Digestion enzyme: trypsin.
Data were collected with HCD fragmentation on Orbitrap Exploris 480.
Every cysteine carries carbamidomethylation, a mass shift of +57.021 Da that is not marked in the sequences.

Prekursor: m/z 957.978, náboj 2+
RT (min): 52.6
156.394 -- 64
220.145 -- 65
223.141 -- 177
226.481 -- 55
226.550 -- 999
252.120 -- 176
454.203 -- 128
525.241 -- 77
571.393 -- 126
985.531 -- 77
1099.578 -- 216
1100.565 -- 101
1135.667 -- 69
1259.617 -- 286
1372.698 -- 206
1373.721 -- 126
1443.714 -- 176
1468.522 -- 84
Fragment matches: 571.393 [y5], 985.531 [y10], 1099.578 [y12], 1259.617 [y13], 1372.698 [y14], 1443.714 [y15], 454.203 [b7-H2O], 525.241 [b8-H2O]
Peptide call: GGGTGAAALCGGGGQGDALIVR
Conf.: highly likely
Other candidates: none close
Molecular formula: C77H131N27O28S
Calculated mass: 1913.9378 Da
Bond coverage: 6 of 21
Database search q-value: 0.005